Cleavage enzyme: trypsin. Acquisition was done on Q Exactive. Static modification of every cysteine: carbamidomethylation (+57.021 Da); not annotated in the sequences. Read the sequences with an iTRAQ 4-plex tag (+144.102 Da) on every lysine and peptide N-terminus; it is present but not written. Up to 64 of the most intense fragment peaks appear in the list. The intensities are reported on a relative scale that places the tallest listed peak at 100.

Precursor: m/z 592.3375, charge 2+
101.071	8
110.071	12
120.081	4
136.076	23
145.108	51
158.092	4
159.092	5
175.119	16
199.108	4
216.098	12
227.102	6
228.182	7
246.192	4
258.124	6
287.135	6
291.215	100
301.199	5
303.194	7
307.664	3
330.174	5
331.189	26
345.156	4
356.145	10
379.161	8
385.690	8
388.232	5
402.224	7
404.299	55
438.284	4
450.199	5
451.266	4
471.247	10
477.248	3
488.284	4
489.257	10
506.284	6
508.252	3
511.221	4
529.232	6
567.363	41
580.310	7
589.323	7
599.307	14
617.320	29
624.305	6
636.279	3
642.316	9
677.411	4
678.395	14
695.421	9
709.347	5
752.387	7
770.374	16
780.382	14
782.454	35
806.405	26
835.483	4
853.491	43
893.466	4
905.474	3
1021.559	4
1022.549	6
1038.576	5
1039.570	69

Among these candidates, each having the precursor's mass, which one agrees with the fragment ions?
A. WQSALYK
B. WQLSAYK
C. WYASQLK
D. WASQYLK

WASQYLK, labeled D. Number of matched b and y ions: 6 for A, 4 for B, 6 for C and 12 for D.

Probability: 99%
What each peak is: Imm-Q (101.071); Imm-Y (136.076); whole tag (145.108); Imm-W (159.092); internal-SQ (216.098); internal-ASQ (287.135); y1+ (291.215); a1+ (303.194); b1+ (331.189); internal-SQY (379.161); b2+ (402.224); y2+ (404.299); internal-ASQY (450.199); b3-H2O+ (471.247); b3+ (489.257); y3+ (567.363); a4+ (589.323); b4-H2O+ (599.307); b4+ (617.320); y4-H2O+ (677.411); y4-NH3+ (678.395); y4+ (695.421); a5+ (752.387); b5+ (780.382); y5+ (782.454); y6-H2O+ (835.483); y6+ (853.491); b6+ (893.466)